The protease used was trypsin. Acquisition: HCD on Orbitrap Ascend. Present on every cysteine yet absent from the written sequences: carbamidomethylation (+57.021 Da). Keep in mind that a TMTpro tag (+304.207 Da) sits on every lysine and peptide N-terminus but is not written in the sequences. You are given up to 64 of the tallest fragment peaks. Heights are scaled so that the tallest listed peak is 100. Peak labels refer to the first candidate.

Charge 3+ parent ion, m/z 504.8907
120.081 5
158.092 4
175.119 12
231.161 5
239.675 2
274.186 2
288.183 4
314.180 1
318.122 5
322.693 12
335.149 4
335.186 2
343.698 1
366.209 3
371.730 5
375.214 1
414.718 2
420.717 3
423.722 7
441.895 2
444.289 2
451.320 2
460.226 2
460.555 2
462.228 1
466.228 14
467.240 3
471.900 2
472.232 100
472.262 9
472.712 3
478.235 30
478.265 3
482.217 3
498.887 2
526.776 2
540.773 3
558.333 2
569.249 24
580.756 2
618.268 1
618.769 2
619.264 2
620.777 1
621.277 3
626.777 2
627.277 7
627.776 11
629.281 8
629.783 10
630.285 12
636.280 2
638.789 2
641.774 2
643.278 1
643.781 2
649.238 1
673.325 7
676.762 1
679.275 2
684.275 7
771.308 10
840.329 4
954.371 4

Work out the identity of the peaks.
175.119 (y1 +R), 335.149 (y2 +C), 482.217 (y3 +F), 569.249 (y4 +S), 684.275 (y5 +D), 771.308 (y6 +S), 231.161 (b1²⁺ +R), 288.183 (b2²⁺ +N), 472.712 (b5²⁺ +S(ph)SD), 158.092 (y1-NH3), 318.122 (y2-NH3), 840.329 (y7-H3PO4), 954.371 (y8-H3PO4), 558.333 (b2-NH3), 322.693 (b3-H3PO4²⁺), 366.209 (b4-H3PO4²⁺), 423.722 (b5-H3PO4²⁺), 467.240 (b6-H3PO4²⁺), 540.773 (b7-H3PO4²⁺), 580.756 (b7-H2O²⁺), 472.232 (p-H3PO4³⁺), 498.887 (p-H2O³⁺), 120.081 (imm. F)

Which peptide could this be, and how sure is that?
- RNS(ph)SDSFCR (confidence 0.98)

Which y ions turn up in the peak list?
y1, y2, y3, y4, y5 and y6.

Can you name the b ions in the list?
b1, b2 and b5.